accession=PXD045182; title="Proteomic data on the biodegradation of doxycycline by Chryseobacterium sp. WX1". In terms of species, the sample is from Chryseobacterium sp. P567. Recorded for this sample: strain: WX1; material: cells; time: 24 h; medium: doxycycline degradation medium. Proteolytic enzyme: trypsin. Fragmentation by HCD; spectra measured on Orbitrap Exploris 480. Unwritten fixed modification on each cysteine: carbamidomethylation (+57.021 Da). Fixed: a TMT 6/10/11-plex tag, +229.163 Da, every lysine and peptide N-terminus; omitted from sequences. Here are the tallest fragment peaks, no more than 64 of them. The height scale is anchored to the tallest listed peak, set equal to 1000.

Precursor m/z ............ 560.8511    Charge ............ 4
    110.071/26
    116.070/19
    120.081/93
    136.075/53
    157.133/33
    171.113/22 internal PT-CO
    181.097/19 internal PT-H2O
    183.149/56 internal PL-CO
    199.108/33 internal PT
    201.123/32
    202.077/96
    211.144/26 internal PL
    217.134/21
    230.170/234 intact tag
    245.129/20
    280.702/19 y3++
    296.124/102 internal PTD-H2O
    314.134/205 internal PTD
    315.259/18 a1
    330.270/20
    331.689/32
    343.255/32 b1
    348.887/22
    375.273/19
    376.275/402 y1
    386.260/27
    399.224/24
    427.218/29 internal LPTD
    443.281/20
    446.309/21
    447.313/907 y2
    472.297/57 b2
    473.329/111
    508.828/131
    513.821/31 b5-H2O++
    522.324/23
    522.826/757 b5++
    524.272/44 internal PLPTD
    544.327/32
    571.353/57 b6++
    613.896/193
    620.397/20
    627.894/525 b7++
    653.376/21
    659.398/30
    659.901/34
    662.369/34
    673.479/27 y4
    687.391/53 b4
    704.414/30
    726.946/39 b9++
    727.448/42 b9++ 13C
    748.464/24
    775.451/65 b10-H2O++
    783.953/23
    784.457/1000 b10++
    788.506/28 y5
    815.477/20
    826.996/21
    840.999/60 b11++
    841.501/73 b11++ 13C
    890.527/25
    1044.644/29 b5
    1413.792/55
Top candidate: LESQKPLPTDILAK (0.99)
Precursor mass error: -0.3 ppm; Matched intensity: 78%; Bonds covered: 11 of 13; Neutral mass: 2239.375 Da; Termini: one end was not made by the enzyme